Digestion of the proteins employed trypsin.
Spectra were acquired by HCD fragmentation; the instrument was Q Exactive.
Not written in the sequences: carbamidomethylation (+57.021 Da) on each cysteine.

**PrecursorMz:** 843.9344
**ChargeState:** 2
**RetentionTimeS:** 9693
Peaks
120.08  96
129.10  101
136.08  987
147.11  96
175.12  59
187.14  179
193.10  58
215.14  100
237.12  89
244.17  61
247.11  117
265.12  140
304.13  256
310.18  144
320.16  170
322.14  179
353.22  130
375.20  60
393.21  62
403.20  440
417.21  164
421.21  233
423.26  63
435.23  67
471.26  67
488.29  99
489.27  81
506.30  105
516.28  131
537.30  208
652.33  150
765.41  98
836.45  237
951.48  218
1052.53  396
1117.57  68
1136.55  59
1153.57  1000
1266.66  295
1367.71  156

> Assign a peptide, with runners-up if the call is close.
VGYTITTDALDNLYK [near certain, 99%]

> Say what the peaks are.
y1+ (147.11); y2+ (310.18); y3+ (423.26); y4+ (537.30); y5+ (652.33); y6+ (765.41); y7+ (836.45); y8+ (951.48); y9+ (1052.53); y10+ (1153.57); y11+ (1266.66); y12+ (1367.71); b3+ (320.16); b4+ (421.21); y10-NH3+ (1136.55); b4-H2O+ (403.20); b5-H2O+ (516.28); a2+ (129.10); a4+ (393.21); int(TI-CO) (187.14); int(TI) (215.14); int(YT-CO) (237.12); int(YT-H2O) (247.11); int(YT) (265.12); int(GYT-H2O) (304.13); int(GYT) (322.14); int(GYTI) (435.23); Y immonium (136.08)

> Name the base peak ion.
The m/z 1153.57 peak is y10+, meaning the last 10 residues (TTDALDNLYK), charge 1+.

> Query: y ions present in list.
y1, y2, y3, y4, y5, y6, y7, y8, y9, y10, y11 and y12.